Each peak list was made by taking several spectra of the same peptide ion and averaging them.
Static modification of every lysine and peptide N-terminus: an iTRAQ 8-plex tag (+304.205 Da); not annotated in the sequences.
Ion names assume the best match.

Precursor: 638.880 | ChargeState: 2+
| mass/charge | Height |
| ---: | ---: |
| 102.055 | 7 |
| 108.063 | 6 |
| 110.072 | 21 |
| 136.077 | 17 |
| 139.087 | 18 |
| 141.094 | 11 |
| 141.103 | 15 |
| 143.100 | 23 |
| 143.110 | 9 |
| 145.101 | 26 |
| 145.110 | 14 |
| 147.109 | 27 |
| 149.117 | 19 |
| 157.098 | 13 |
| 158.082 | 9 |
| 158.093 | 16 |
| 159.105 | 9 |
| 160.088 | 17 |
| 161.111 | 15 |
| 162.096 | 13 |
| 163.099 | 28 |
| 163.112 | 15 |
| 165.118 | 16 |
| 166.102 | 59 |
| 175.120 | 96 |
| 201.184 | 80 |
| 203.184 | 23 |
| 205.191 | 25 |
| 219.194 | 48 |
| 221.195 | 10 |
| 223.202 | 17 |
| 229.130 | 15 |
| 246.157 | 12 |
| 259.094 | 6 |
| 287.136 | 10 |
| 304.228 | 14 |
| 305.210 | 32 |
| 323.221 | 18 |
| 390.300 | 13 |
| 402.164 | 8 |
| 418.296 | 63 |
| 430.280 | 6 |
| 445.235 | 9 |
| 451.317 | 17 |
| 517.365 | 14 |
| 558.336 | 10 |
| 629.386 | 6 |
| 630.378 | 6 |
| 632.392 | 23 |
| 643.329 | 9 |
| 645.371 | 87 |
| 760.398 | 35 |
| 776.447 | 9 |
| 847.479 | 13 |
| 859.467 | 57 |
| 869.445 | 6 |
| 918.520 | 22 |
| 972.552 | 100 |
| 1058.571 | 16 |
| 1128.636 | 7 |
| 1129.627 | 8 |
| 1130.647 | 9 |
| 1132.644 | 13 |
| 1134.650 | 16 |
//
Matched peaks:
y1: 175.120
y2: 246.157
y4: 430.280
y6: 558.336
y7: 645.371
y8: 760.398
y9: 859.467
b1: 418.296
b2: 517.365
b3: 632.392
b5: 776.447
b6: 847.479
b7: 918.520
y1-NH3: 158.093
y2-NH3: 229.130
a1: 390.300
precursor-NH3^2: 630.378
int(SGAA): 287.136
whole tag: 305.210
Best candidate: LVDSGAAIAR
Estimated probability: 99%
Calculated mass: 1275.7454 Da
Intensity explained: 38%
Bond coverage: 9 of 9
Protein: Glutamate racemase (murI, P22634)
Species: Escherichia coli
Order not shown by the fragments: none

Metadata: Source species: Escherichia coli. Note that fragmentation was by HCD.